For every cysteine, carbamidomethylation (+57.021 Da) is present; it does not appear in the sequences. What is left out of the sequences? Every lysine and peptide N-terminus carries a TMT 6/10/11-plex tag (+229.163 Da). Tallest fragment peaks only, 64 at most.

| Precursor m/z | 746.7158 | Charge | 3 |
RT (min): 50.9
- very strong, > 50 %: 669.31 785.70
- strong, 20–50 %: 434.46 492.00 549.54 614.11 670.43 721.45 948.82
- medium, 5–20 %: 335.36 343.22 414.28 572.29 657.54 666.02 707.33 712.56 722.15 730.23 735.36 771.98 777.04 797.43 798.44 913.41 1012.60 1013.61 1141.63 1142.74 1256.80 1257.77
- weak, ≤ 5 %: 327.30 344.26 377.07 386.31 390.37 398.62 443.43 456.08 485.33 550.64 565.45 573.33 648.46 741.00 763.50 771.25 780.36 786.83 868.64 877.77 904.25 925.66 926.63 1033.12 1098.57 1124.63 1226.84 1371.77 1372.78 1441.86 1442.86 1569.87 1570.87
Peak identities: y7++ 335.36; y3+ 343.22; b1+ 386.31; y4+ 414.28; b6++ 434.46; y5+ 485.33; b7++ 492.00; b8++ 549.54; b3-NH3+ 565.45; y6+ 572.29; y6+ 13C 573.33; b9++ 614.11; b10-H2O++ 648.46; b10++ 657.54; y7+ 669.31; y7+ 13C 670.43; b11-H2O++ 712.56; b11++ 721.45; b12++ 785.70; y8+ 797.43; y8+ 13C 798.44; b15++ 913.41; b16++ 948.82; y10+ 1012.60; y11+ 1141.63; y13+ 1371.77; b11+ 1441.86; b12+ 1569.87; b12+ 13C 1570.87
Possible peptides: {"RPVVADDDESQQPSAAPAR": "99%"}
Elemental formula: C90[13C]4H153N28[15N]O34 | Theoretical neutral mass: 2237.1239 Da | Intensity explained: 75% | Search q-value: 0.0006 | Precursor neutral mass: 2237.126 Da | Residues the ladder does not order: P2-D6, P17-R19

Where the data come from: Species: Paratrimastix pyriformis. Conditions of this sample: material: cells; tmt channels: differential centrifugation subcellular fractions (LOPIT). Protease: trypsin. The peptide ions were fragmented by CID; the mass spectrometer was Orbitrap Fusion. Expect fragment mass errors of up to 0.5 m/z.